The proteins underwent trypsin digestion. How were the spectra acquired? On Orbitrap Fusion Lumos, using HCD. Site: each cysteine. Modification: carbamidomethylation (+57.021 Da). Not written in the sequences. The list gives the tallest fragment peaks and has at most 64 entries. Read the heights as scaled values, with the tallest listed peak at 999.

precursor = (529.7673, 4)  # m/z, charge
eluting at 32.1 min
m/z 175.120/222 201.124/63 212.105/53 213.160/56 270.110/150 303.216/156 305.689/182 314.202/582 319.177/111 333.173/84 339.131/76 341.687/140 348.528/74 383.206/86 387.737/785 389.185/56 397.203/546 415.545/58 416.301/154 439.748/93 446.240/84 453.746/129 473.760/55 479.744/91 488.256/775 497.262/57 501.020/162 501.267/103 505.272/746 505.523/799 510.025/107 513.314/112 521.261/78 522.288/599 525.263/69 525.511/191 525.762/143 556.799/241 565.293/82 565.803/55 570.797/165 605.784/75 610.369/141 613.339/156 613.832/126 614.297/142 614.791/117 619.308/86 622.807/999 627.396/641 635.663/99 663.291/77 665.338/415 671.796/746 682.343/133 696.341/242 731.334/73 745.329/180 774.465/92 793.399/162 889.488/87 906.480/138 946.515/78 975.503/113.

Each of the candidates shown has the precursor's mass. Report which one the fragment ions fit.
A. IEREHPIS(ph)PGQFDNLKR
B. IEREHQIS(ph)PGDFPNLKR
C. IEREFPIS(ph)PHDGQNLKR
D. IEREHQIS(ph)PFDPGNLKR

B, that is, IEREHQIS(ph)PGDFPNLKR.

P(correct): 0.99
Marked peaks: 175.120 (y1), 212.105 (int PN), 270.110 (int PGD), 303.216 (y2), 305.689 (y5-NH3++), 314.202 (y5++), 333.173 (b5++), 348.528 (y9+++), 387.737 (y6++), 397.203 (b6++), 416.301 (y3), 453.746 (b7++), 473.760 (y8++), 488.256 (b8-H3PO4++), 505.272 (parent-H3PO4++++), 505.523 (parent-H3PO4++++ iso1), 513.314 (y4-NH3), 522.288 (y9++), 525.263 (parent-H2O++++), 525.511 (parent-NH3++++), 525.762 (parent-NH3++++ iso1), 556.799 (y10-H3PO4++), 565.293 (b10-H3PO4++), 605.784 (y10++), 610.369 (y5-NH3), 613.339 (y11-H3PO4++), 622.807 (b11-H3PO4++), 627.396 (y5), 665.338 (b5), 671.796 (b11++), 696.341 (b12-H3PO4++), 745.329 (b12++), 774.465 (y6), 793.399 (b6), 889.488 (y7), 906.480 (b7), 946.515 (y8), 975.503 (b8-H3PO4)